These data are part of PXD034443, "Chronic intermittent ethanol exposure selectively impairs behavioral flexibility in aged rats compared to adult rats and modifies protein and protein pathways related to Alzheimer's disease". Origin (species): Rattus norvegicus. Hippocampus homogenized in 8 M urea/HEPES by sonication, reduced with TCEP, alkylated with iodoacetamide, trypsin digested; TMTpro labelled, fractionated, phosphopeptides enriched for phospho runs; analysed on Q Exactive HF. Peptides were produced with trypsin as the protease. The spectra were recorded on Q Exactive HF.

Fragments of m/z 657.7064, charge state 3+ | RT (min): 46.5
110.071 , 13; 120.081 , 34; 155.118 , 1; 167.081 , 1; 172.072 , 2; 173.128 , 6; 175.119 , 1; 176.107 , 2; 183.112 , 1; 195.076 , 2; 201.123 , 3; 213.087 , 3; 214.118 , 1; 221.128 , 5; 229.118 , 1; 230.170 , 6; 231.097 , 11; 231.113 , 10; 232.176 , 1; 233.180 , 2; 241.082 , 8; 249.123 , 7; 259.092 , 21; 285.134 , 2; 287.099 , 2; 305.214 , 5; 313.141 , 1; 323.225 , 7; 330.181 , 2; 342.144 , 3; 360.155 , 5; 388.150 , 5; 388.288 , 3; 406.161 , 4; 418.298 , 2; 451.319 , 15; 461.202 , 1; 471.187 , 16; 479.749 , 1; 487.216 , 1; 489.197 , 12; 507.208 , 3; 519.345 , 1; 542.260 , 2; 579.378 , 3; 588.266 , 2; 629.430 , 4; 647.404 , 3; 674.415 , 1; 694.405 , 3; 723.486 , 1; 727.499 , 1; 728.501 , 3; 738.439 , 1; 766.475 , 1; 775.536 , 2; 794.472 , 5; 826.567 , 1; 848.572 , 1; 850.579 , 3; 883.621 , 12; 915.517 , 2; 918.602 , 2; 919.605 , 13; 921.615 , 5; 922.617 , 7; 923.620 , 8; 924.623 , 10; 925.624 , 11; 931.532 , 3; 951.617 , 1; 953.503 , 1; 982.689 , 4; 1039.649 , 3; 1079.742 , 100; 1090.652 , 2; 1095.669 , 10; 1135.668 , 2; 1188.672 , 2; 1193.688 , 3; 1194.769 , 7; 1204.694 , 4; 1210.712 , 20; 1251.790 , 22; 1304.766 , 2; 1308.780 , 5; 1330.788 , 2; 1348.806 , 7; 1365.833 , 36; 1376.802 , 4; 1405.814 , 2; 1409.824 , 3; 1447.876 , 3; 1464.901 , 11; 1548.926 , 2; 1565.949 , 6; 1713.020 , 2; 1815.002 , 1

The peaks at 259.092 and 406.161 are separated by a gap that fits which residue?
Spacing 147.069 -> phenylalanine (F), residue mass 147.068.

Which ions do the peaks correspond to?
y1: 451.319
y2: 883.621
y3: 982.689
y4: 1079.742
y5: 1194.769
y6: 1251.790
y7: 1365.833
y8: 1464.901
y9: 1565.949
y10: 1713.020
b2: 259.092
b3: 406.161
b4: 507.208
y7-NH3: 1348.806
y7-H2O^2: 674.415
y8-NH3: 1447.876
y9-NH3: 1548.926
b2-H2O: 241.082
b3-H2O: 388.150
b4-H2O: 489.197
b5-H2O: 588.266
a2: 231.097
internal NG: 172.072
internal TV-CO: 173.128
internal TV-H2O: 183.112
internal TV: 201.123
internal DP: 213.087
internal VN: 214.118
internal FT-CO: 221.128
internal FT-H2O: 231.113
internal FT: 249.123
internal NGD: 287.099
internal PVK(tmtpro): 629.430
F immonium: 120.081
cleaved tag: 305.214

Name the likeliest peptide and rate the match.
EEFTVNGDPVK(tmtpro)K(tmtpro), 0.99

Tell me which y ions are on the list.
y1, y2, y3, y4, y5, y6, y7, y8, y9 and y10.

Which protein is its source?
Glutamate receptor ionotropic, NMDA 1 (Grin1, P35439), residues 422 to 433.

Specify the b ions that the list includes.
b2, b3 and b4.

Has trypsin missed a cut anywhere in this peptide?
The sequence shows 1: after K11.